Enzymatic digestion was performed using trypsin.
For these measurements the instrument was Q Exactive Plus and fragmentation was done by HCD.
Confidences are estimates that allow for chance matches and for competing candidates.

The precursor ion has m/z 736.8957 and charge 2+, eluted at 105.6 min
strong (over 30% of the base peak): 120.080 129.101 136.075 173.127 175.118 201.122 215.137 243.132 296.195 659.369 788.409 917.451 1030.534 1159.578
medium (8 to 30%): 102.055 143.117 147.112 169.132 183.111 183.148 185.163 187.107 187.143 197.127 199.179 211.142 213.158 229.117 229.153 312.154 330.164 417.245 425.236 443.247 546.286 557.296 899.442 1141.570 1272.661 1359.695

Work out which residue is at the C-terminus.
R, arginine.

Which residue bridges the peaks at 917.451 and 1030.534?
The match is leucine or isoleucine (L/I): gap 113.083, residue mass 113.084.

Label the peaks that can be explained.
175.118: y1; 417.245: y3; 546.286: y4; 659.369: y5; 788.409: y6; 917.451: y7; 1030.534: y8; 1159.578: y9; 1272.661: y10; 1359.695: y11; 201.122: b2; 443.247: b4; 899.442: y7-H2O; 1141.570: y9-H2O; 183.111: b2-H2O; 296.195: b3-H2O; 425.236: b4-H2O; 173.127: a2; 215.137: internal LE-CO; 243.132: internal LE; 312.154: internal SLE-H2O; 330.164: internal SLE; 102.055: Imm-E

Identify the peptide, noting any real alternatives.
LSLEIEQ[Deamidated]LELQ[Deamidated]R
Posterior probability: 99%

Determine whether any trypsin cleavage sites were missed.
Missed sites: 0.

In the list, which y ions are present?
y1, y3, y4, y5, y6, y7, y8, y9, y10 and y11.

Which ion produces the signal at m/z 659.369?
What appears at m/z 659.369 is y5, namely the last 5 residues (LELQR), charge 1+.